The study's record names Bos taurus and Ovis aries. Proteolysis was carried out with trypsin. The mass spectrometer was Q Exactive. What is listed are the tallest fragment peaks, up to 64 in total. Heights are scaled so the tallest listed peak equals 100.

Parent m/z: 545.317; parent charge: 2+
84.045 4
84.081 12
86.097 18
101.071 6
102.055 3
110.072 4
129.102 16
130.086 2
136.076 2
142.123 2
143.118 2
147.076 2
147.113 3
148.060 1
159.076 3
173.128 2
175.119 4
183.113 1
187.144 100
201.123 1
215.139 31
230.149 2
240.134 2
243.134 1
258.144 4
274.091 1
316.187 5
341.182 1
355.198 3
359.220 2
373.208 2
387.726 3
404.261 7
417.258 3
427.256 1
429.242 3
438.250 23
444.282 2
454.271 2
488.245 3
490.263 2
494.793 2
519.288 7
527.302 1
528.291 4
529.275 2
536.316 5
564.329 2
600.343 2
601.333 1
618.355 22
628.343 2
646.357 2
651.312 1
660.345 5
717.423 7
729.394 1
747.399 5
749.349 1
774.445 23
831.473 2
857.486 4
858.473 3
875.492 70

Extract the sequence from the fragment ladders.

Precursor at m/z 545.317 and 2+, hence neutral mass 1088.619 Da.

With water plus a proton (19.018) as the starting point, the y ladder from the C-terminus reads:
y1 147.113: +128.095 = K
y3 404.261: +257.148 = maybe E + K, or R + T; order not shown
y4 519.288: +115.027 = D
y5 618.355: +99.067 = V
y6 717.423: +99.068 = V
y7 774.445: +57.022 = G
y8 875.492: +101.047 = T
Step from the final y ion to the whole peptide (MH+): 214.13 = maybe L/I + T; order not shown

Start at 1.007 (a proton) and follow the b series from the N-terminus:
b2 215.139: +214.132 = maybe L/I + T; order not shown
b3 316.187: +101.048 = T
b4 373.208: +57.021 = G

Putting the steps together: (214.132 Da)TGVVD(257.148 Da)K. This is not a full sequence.

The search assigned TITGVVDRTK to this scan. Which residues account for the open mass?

214.132 = TI (calculated 214.132)
257.148 = RT (calculated 257.149)
Whole peptide: calculated 1088.619 Da, measured 1088.619.

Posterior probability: 99%
Peak annotations: 147.113 y1, 404.261 y3, 519.288 y4, 618.355 y5, 717.423 y6, 359.220 y6(2+), 774.445 y7, 387.726 y7(2+), 875.492 y8, 438.250 y8(2+), 494.793 y9(2+), 215.139 b2, 316.187 b3, 373.208 b4, 129.102 y1-18, 130.086 y1-17, 230.149 y2-18, 600.343 y5-18, 601.333 y5-17, 857.486 y8-18, 858.473 y8-17, 429.242 y8-18(2+), 355.198 b4-18, 187.144 a2, 536.316 precursor-18(2+), 159.076 internal TG, 240.134 internal TGV-18, 258.144 internal TGV, 84.081 Imm-K-17, 86.097 Imm-L/I